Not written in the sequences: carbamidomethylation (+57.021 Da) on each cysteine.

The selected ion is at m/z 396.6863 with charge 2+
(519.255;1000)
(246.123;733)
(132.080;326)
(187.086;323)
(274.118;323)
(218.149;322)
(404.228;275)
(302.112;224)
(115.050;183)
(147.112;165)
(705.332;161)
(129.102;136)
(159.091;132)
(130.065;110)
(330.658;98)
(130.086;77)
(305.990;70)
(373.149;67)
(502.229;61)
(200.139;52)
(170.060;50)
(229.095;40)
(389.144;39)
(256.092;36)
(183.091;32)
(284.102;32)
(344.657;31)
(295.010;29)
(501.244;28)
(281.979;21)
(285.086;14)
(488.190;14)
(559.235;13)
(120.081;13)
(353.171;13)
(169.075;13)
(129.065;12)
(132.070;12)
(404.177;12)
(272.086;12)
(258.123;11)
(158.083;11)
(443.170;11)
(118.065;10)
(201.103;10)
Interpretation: SWDWAK
Conf.: firm
PTMs: none; Formula: C38H49N9O10; Theoretical neutral mass: 791.3602 Da; Bonds covered: 5 of 5; Protein: Arylsulfatase I (ARSI, Q5FYB1); Position in protein: 19-24; Taxon: Homo sapiens; Order taken from the database: none
Annotated peaks:
| m/z | ion |
|---|---|
| 147.112 | y1 |
| 218.149 | y2 |
| 404.228 | y3 |
| 519.255 | y4 |
| 705.332 | y5 |
| 353.171 | y5++ |
| 274.118 | b2 |
| 389.144 | b3 |
| 129.102 | y1-H2O |
| 130.086 | y1-NH3 |
| 200.139 | y2-H2O |
| 501.244 | y4-H2O |
| 502.229 | y4-NH3 |
| 344.657 | y5-NH3++ |
| 246.123 | a2 |
| 258.123 | int(WA) |
| 302.112 | int(WD) |
| 373.149 | int(DWA) |
| 488.190 | int(WDW) |
| 159.091 | imm. W |

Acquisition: The sample comes from Homo sapiens. These are HCD spectra.